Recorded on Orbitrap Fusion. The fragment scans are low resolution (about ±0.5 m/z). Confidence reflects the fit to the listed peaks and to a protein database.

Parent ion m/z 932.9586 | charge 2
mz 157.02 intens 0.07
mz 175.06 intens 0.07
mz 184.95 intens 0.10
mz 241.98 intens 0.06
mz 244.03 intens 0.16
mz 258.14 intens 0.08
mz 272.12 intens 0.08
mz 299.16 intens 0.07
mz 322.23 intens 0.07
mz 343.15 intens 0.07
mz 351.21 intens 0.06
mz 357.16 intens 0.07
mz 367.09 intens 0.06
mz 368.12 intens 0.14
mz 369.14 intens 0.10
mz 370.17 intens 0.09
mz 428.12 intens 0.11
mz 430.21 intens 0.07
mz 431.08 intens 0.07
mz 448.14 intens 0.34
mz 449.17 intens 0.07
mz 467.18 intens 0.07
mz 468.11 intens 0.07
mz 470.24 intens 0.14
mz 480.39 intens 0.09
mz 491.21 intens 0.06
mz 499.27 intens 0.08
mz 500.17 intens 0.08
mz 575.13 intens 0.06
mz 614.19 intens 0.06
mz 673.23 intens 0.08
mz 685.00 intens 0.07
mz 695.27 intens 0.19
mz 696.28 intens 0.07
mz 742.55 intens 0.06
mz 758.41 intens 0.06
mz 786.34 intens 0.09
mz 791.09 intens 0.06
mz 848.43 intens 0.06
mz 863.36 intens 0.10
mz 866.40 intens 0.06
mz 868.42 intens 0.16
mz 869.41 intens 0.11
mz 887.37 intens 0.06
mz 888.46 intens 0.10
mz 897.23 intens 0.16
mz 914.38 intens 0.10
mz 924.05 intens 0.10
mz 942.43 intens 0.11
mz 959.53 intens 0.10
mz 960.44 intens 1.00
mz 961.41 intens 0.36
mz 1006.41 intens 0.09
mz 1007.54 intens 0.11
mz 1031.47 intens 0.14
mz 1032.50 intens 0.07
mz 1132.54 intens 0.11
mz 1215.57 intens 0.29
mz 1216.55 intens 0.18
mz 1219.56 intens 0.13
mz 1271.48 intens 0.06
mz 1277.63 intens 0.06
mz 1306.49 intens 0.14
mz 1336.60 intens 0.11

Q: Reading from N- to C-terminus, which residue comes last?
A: Residue: arginine (R).

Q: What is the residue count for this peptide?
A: 18 residues long.

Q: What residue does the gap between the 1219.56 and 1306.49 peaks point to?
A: Difference 86.93, in line with serine (S) (residue mass 87.03).

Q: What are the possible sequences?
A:
1) ALQDMSSTAPPAPQPSTR[Label:13C(6)15N(4)] (confident, 99%)

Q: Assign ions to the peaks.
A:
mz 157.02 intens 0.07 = a2
mz 175.06 intens 0.07 = ?
mz 184.95 intens 0.10 = y1 or b2
mz 241.98 intens 0.06 = ?
mz 244.03 intens 0.16 = ?
mz 258.14 intens 0.08 = ?
mz 272.12 intens 0.08 = ?
mz 299.16 intens 0.07 = ?
mz 322.23 intens 0.07 = ?
mz 343.15 intens 0.07 = ?
mz 351.21 intens 0.06 = ?
mz 357.16 intens 0.07 = ?
mz 367.09 intens 0.06 = ?
mz 368.12 intens 0.14 = ?
mz 369.14 intens 0.10 = ?
mz 370.17 intens 0.09 = ?
mz 428.12 intens 0.11 = b4
mz 430.21 intens 0.07 = ?
mz 431.08 intens 0.07 = ?
mz 448.14 intens 0.34 = ?
mz 449.17 intens 0.07 = ?
mz 467.18 intens 0.07 = ?
mz 468.11 intens 0.07 = ?
mz 470.24 intens 0.14 = y4
mz 480.39 intens 0.09 = ?
mz 491.21 intens 0.06 = ?
mz 499.27 intens 0.08 = ?
mz 500.17 intens 0.08 = ?
mz 575.13 intens 0.06 = ?
mz 614.19 intens 0.06 = ?
mz 673.23 intens 0.08 = ?
mz 685.00 intens 0.07 = ?
mz 695.27 intens 0.19 = y6
mz 696.28 intens 0.07 = y6 13C
mz 742.55 intens 0.06 = ?
mz 758.41 intens 0.06 = ?
mz 786.34 intens 0.09 = ?
mz 791.09 intens 0.06 = ?
mz 848.43 intens 0.06 = ?
mz 863.36 intens 0.10 = y8
mz 866.40 intens 0.06 = ?
mz 868.42 intens 0.16 = ?
mz 869.41 intens 0.11 = ?
mz 887.37 intens 0.06 = b9-H2O
mz 888.46 intens 0.10 = ?
mz 897.23 intens 0.16 = ?
mz 914.38 intens 0.10 = ?
mz 924.05 intens 0.10 = parent-H2O²⁺
mz 942.43 intens 0.11 = y9-H2O
mz 959.53 intens 0.10 = ?
mz 960.44 intens 1.00 = y9
mz 961.41 intens 0.36 = y9 13C
mz 1006.41 intens 0.09 = ?
mz 1007.54 intens 0.11 = ?
mz 1031.47 intens 0.14 = y10
mz 1032.50 intens 0.07 = y10 13C
mz 1132.54 intens 0.11 = y11
mz 1215.57 intens 0.29 = ?
mz 1216.55 intens 0.18 = ?
mz 1219.56 intens 0.13 = y12
mz 1271.48 intens 0.06 = ?
mz 1277.63 intens 0.06 = ?
mz 1306.49 intens 0.14 = y13
mz 1336.60 intens 0.11 = ?

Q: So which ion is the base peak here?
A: The identity of the m/z 960.44 peak is y9: the last 9 residues (PPAPQPSTR), charge 1+.

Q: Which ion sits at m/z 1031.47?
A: Ion y10 is the peak at m/z 1031.47: the last 10 residues (APPAPQPSTR), charge 1+.